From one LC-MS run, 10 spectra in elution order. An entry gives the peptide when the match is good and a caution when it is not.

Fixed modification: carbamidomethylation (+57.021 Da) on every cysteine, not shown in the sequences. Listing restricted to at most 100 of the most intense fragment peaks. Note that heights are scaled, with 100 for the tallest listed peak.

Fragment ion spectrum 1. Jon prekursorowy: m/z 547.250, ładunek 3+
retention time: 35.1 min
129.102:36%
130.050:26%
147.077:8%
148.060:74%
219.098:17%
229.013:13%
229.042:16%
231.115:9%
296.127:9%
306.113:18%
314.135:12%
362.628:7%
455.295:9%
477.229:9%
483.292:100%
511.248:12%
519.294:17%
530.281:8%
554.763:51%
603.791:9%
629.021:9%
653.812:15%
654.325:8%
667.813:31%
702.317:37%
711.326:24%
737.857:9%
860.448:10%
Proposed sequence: KGCGTVRFDSPESAE
ID confidence: highly likely
Calculated monoisotopic mass: 1638.7308 Da | Bond coverage: 5 of 14 | From protein: Myelin expression factor 2 (MYEF2, Q9P2K5) | Observed mass: 1638.728 Da
Fragment matches: 148.060 is y_1; 554.763 is b_10²⁺; 702.317 is b_13-H2O²⁺; 667.813 is b_12²⁺; 130.050 is y_1-H2O; 711.326 is b_13²⁺; 219.098 is y_2; 314.135 is internal-SPE; 511.248 is b_9²⁺

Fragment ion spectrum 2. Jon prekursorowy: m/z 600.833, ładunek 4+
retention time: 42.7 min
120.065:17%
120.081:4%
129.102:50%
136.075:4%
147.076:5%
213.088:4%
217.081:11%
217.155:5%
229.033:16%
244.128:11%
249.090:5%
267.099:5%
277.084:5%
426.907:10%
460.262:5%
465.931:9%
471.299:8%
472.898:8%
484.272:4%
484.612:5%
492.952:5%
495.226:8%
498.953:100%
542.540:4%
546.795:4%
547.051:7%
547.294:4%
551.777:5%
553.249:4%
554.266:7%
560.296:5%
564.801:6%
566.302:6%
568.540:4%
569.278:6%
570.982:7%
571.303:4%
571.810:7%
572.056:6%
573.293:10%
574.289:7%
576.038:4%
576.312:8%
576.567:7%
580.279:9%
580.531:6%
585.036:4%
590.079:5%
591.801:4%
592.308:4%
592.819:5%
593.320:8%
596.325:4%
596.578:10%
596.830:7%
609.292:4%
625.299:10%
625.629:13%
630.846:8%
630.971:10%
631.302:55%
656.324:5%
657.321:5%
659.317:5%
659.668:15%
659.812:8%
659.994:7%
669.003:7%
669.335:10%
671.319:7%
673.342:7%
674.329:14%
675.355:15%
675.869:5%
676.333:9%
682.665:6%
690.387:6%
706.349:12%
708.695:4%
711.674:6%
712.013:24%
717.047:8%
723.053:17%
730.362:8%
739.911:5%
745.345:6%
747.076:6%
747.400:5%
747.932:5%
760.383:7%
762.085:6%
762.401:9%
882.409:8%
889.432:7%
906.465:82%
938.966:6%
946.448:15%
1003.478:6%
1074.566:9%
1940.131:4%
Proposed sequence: KRYIETDPANRDRRTPITVV
ID confidence: highly likely
Calculated monoisotopic mass: 2399.3033 Da | Bond coverage: 5 of 19 | Observed mass: 2399.303 Da
Fragment matches: 498.953 is y_13³⁺; 906.465 is b_7; 596.578 is precursor-NH3⁴⁺; 1074.566 is b_9; 730.362 is b_12²⁺; 471.299 is y_8²⁺; 596.830 is precursor-NH3⁴⁺ 13C; 889.432 is b_7-NH3; 554.266 is internal-PANRD; 570.982 is y_15³⁺; 690.387 is b_5; 747.932 is y_13²⁺; 217.155 is y_2; 596.325 is precursor-H2O⁴⁺; 136.075 is immonium Y

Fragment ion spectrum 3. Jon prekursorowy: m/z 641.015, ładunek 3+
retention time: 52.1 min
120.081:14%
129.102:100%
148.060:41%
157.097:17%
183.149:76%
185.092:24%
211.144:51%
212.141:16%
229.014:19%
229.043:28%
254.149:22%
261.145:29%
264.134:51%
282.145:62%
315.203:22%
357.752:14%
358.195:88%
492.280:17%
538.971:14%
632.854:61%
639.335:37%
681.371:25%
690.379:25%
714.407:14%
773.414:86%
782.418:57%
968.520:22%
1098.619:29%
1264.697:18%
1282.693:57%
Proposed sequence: KVSPSKSPSLSPSPPSPLE
ID confidence: highly likely
Calculated monoisotopic mass: 1920.0204 Da | Bond coverage: 8 of 18 | From protein: Microtubule-associated protein 1B (MAP1B, P46821) | Observed mass: 1920.023 Da
Fragment matches: 358.195 is y_3; 773.414 is b_16-H2O²⁺; 282.145 is internal-PSP; 632.854 is b_13-H2O²⁺; 1282.693 is b_13; 782.418 is b_16²⁺; 211.144 is b_2-NH3; 264.134 is internal-PSP-H2O; 148.060 is y_1; 639.335 is y_6; 261.145 is y_2; 1098.619 is b_11; 690.379 is b_14²⁺; 681.371 is b_14-H2O²⁺; 185.092 is internal-SP; 315.203 is b_3; 1264.697 is b_13-H2O; 157.097 is internal-SP-CO; 492.280 is internal-PPSPL; 714.407 is b_7

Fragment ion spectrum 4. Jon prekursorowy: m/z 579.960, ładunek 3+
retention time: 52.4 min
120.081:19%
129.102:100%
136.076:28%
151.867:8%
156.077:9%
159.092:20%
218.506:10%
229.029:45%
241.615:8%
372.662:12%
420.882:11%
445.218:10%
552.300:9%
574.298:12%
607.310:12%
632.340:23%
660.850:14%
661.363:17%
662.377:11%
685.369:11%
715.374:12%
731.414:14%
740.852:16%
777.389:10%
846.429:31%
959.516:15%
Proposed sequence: KDDEKYLDVIRETN
ID confidence: highly likely
Calculated monoisotopic mass: 1736.8581 Da | Bond coverage: 4 of 13 | From protein: Myotubularin (MTM1, Q13496) | Observed mass: 1736.858 Da
Fragment matches: 846.429 is y_7; 136.076 is immonium Y; 632.340 is y_5; 959.516 is y_8; 731.414 is y_6

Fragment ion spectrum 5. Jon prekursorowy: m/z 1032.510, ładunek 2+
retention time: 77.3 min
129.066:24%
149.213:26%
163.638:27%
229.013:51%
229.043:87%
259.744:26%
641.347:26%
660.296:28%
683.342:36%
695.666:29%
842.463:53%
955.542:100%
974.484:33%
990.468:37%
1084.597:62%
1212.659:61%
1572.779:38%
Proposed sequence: KELETQLLEQCTVDTSVA
ID confidence: highly likely
Calculated monoisotopic mass: 2063.0093 Da | Bond coverage: 5 of 17 | From protein: Actin-related protein 10 (ACTR10, Q9NZ32) | Observed mass: 2063.005 Da
Fragment matches: 955.542 is b_8; 1084.597 is b_9; 1212.659 is b_10; 842.463 is b_7; 1572.779 is b_13

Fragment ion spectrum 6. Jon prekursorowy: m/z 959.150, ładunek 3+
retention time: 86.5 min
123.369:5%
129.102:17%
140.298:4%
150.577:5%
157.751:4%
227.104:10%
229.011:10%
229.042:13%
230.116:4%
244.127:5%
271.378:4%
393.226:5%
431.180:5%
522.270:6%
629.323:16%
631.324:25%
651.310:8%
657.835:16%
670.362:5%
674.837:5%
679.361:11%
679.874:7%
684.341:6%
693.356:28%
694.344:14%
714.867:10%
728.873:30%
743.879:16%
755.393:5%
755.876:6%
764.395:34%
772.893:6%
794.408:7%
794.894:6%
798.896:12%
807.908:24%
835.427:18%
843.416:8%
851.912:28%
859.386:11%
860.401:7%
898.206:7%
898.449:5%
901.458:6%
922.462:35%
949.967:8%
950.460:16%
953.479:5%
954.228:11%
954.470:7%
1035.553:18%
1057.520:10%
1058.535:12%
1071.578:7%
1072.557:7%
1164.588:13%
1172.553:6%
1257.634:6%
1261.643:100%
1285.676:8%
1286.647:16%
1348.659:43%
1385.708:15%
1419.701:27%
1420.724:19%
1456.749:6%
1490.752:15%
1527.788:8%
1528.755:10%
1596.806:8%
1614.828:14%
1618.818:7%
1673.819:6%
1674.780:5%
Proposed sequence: KFAERHCGILLDSSPGLASCHPIVNP
ID confidence: less likely
Other contenders: KFAERHCGILLDSSGPLASCHPIVNP [less likely]
Two adjacent residues could be the other way round.
Observed mass: 2874.428 Da
Fragment matches (top candidate): 1261.643 is y_12; 1348.659 is y_13; 764.395 is b_13²⁺; 631.324 is y_12²⁺; 807.908 is b_14²⁺; 1614.828 is b_14; 1164.588 is y_11; 798.896 is b_14-H2O²⁺; 1596.806 is b_14-H2O; 1527.788 is b_13; 755.876 is b_13-NH3²⁺; 953.479 is precursor-NH3³⁺; 755.393 is b_13-H2O²⁺; 674.837 is y_13²⁺; 230.116 is y_2

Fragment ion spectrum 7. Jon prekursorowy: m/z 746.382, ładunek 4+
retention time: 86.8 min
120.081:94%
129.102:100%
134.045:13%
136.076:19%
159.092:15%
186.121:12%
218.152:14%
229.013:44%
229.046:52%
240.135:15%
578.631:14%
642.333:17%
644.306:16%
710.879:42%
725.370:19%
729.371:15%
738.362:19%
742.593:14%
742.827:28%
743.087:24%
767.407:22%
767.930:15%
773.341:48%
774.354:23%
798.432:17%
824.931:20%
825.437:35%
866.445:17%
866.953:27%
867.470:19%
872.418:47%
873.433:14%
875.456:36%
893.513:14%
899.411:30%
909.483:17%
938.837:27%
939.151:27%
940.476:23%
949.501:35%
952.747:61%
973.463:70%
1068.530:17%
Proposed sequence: KQPLGDPERQATVLDTFLTVERPQED
ID confidence: highly likely
Calculated monoisotopic mass: 2981.5094 Da | Bond coverage: 8 of 25 | From protein: Dysbindin domain-containing protein 1 (DBNDD1, Q9H9R9) | Observed mass: 2981.499 Da
Fragment matches: 120.081 is b_2-H2O²⁺; 973.463 is y_8; 773.341 is y_6; 872.418 is y_7; 710.879 is b_13²⁺; 875.456 is b_16²⁺; 825.437 is b_15²⁺ 13C; 866.953 is b_16-NH3²⁺; 940.476 is b_17-NH3²⁺; 824.931 is b_15²⁺; 1068.530 is y_9-H2O; 866.445 is b_16-H2O²⁺; 644.306 is y_5; 240.135 is b_2-NH3; 873.433 is y_15-NH3²⁺; 134.045 is y_1

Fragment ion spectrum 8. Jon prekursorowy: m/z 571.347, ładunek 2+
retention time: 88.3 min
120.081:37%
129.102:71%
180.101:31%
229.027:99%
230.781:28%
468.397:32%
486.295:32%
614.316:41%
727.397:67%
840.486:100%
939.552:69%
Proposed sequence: KQLEDILVLA
ID confidence: highly likely
Calculated monoisotopic mass: 1140.6754 Da | Bond coverage: 4 of 9 | From protein: Microtubule-actin cross-linking factor 1, isoforms 6/7 (MACF1, O94854) | Observed mass: 1140.679 Da
Fragment matches: 840.486 is b_7; 939.552 is b_8; 727.397 is b_6; 614.316 is b_5

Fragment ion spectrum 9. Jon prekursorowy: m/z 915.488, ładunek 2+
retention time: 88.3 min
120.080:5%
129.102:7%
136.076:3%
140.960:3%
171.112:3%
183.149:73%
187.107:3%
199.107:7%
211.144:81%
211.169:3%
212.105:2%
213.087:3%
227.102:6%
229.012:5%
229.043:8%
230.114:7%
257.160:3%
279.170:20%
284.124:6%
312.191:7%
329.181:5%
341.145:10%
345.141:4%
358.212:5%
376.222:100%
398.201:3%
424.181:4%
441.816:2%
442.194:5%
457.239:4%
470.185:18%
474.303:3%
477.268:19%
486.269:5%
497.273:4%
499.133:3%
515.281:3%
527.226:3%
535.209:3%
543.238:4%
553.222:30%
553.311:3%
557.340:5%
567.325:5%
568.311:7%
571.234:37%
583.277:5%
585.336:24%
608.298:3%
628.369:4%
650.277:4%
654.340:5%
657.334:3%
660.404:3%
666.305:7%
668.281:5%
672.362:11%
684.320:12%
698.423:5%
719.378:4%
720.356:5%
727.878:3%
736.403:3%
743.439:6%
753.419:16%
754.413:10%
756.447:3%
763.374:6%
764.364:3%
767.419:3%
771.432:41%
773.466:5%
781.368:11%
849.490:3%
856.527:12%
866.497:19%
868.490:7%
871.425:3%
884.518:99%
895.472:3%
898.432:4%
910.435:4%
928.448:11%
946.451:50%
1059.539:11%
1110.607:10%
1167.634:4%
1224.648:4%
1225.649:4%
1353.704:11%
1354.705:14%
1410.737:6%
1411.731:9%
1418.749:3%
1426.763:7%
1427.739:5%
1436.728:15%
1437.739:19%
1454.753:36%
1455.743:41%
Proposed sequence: KQTQVSVLPEGGETPLF
ID confidence: almost certain
Calculated monoisotopic mass: 1828.9571 Da | Bond coverage: 13 of 16 | From protein: Gelsolin (GSN, P06396) | Observed mass: 1828.961 Da
Fragment matches: 376.222 is y_3; 884.518 is b_8; 211.144 is internal-LP; 183.149 is internal-LP-CO; 946.451 is y_9; 1455.743 is y_14-NH3; 771.432 is b_7; 571.234 is internal-PEGGET; 1454.753 is b_14; 585.336 is b_5; 279.170 is y_2; 477.268 is y_4; 866.497 is b_8-H2O; 1437.739 is b_14-NH3; 470.185 is internal-PEGGE; 753.419 is b_7-H2O; 1436.728 is b_14-H2O; 1354.705 is b_13 13C; 856.527 is a_8; 672.362 is b_6; 1353.704 is b_13; 1059.539 is y_10; 928.448 is y_9-H2O; 754.413 is b_7-NH3; 1110.607 is b_10; 341.145 is internal-PEGG; 199.107 is internal-TP; 568.311 is b_5-NH3; 230.114 is internal-QT; 312.191 is internal-TPL; 227.102 is internal-PE; 284.124 is internal-PEG; 743.439 is a_7; 720.356 is y_7; 486.269 is b_4; 557.340 is a_5; 567.325 is b_5-H2O; 329.181 is internal-TQV; 120.080 is immonium F; 358.212 is b_3; 1225.649 is b_12 13C; 457.239 is internal-QTQV; 345.141 is internal-GGET; 1167.634 is b_11; 1224.648 is b_12; 727.878 is b_14²⁺; 257.160 is b_2; 187.107 is internal-VS; 171.112 is internal-TP-CO

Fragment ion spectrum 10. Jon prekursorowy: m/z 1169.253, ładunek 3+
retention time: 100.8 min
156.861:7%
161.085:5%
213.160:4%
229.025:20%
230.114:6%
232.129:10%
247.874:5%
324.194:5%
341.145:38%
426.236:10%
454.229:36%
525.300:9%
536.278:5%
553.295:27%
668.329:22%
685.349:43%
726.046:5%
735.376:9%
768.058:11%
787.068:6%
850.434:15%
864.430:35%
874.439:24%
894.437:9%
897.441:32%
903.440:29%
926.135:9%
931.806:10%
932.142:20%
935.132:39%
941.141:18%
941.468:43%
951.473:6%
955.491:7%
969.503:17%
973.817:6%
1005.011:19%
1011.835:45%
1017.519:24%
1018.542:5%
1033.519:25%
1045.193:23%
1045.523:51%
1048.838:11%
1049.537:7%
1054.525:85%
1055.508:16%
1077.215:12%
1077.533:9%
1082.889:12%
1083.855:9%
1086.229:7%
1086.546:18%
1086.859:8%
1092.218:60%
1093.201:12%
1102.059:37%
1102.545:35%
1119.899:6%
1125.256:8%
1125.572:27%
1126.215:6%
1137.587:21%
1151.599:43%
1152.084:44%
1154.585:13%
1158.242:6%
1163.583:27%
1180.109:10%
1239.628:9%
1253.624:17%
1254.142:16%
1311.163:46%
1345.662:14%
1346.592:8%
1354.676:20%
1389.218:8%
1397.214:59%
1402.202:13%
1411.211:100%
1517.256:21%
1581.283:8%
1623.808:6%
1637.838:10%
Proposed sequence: (ac)-AATDIARQVGEGCRTVPLAGHVGFDSLPDQLVN
ID confidence: highly likely
Calculated monoisotopic mass: 3504.7420 Da | Bond coverage: 15 of 32 | From protein: Septin-6 (SEPTIN6, Q14141) | Observed mass: 3504.737 Da
Fragment matches: 1411.211 is b_27²⁺; 1311.163 is b_25²⁺; 685.349 is y_6; 1151.599 is b_22²⁺; 341.145 is internal-PDQ; 1102.059 is b_21²⁺; 454.229 is internal-LPDQ; 864.430 is b_16²⁺; 1163.583 is precursor-NH3³⁺; 1033.519 is b_20²⁺; 668.329 is y_6-NH3; 1517.256 is b_29²⁺; 1354.676 is b_26²⁺; 1005.011 is b_19²⁺; 1253.624 is b_24²⁺; 969.503 is b_18²⁺; 1345.662 is b_26-H2O²⁺; 1154.585 is b_11; 1402.202 is b_27-H2O²⁺; 232.129 is y_2; 1180.109 is b_23²⁺; 1637.838 is b_31²⁺; 1581.283 is b_30²⁺; 951.473 is b_9-NH3

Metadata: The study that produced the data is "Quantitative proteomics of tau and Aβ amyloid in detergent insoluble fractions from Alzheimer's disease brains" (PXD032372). Source organism: Homo sapiens. Sarkosyl-insoluble pellets from frontal cortex of Alzheimer's disease brains were analysed by quantitative proteomics to measure amyloid-beta and tau peptides and their modifications. All runs are from AD brains; there is no control group. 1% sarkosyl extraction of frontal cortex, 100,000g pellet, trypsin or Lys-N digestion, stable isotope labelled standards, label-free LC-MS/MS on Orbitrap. Digestion of the proteins employed Lys-N. Tandem mass spectra were obtained on Orbitrap Eclipse by means of HCD fragmentation.